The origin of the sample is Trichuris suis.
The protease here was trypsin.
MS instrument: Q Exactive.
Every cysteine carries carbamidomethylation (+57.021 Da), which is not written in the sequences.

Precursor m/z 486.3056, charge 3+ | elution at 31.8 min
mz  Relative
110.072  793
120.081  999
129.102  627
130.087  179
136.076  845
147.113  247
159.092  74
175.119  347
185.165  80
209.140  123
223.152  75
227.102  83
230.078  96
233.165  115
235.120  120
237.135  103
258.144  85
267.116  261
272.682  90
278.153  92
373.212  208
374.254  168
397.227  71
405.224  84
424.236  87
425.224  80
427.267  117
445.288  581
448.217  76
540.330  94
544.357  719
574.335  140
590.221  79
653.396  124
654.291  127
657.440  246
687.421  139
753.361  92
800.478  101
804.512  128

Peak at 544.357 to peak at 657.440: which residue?
The distance between the peaks is 113.083, which fits the residue mass of leucine or isoleucine (L/I), 113.084.

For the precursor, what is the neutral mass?
1455.895 Da, calculated as (m/z − 1.00728) × 3.

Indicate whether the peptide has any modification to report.
Yes, modified as follows: acetylation on the N-terminus.

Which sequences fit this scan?
(ac)-ALKQGIFIVAAKR
ID confidence: secure, 98%

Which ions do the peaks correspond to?
* 175.119 = y1 +R
* 374.254 = y3 +AK
* 445.288 = y4 +A
* 223.152 = y4++
* 544.357 = y5 +V
* 272.682 = y5++
* 657.440 = y6 +I
* 804.512 = y7 +F
* 653.396 = b6
* 800.478 = b7 +F
* 427.267 = int. LKQG
* 120.081 = F immonium

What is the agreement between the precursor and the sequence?
Taking 486.3048 as the calculated m/z, the error equals +1.6 ppm.

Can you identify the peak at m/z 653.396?
m/z 653.396 is labelled b6, which refers to the first 6 residues (ALKQGI), charge 1+.